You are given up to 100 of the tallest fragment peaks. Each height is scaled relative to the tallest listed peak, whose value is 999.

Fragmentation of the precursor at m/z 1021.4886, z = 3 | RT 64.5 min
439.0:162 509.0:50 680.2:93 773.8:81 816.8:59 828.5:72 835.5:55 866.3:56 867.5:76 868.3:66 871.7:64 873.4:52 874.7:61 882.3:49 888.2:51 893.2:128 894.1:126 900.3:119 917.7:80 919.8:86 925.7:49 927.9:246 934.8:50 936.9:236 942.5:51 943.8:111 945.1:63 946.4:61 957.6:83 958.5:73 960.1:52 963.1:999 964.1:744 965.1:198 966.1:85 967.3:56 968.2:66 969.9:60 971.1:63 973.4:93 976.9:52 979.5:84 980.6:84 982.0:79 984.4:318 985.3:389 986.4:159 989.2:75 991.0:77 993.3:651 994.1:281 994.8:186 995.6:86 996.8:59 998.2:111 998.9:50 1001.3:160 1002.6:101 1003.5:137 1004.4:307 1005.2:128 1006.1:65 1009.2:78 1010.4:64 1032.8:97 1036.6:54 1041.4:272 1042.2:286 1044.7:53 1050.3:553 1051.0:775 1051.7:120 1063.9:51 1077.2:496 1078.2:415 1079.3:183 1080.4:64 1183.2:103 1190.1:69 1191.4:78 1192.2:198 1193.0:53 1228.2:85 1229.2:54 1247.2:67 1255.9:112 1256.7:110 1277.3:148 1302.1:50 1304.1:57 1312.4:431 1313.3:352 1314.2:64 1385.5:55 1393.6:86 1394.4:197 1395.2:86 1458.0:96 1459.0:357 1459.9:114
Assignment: SSHLPVTEYDVALDEESLNPGEQIYEK (99%)
Modified residues: none
Elemental formula: C134H204N32O50
Theoretical neutral mass: 3061.4404 Da
Error: +1.2 ppm
Share of listed intensity explained: 48%
Measured neutral mass: 3061.444 Da
Fragment ions: 439.0 [y3]; 680.2 [y5]; 866.3 [y7]; 882.3 [y15(2+)]; 893.2 [b16(2+)]; 917.7 [y16(2+)]; 927.9 [b17-H2O(2+)]; 936.9 [b17(2+)]; 963.1 [y8]; 964.1 [y8 isotope]; 984.4 [b18-H2O(2+)]; 993.3 [b18(2+)]; 1041.4 [b19-H2O(2+)]; 1051.0 [b19(2+)]; 1077.2 [y9]; 1078.2 [y9 isotope]; 1192.2 [b22(2+)]; 1228.2 [b11]; 1229.2 [b11 isotope]; 1255.9 [b23(2+)]; 1277.3 [y11]; 1312.4 [b24(2+)]; 1394.4 [b25(2+) or b13-H2O]; 1459.0 [b26(2+)]

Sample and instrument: Digestion: trypsin. Dissociation method: CID. Fragment tolerance: 0.5 m/z.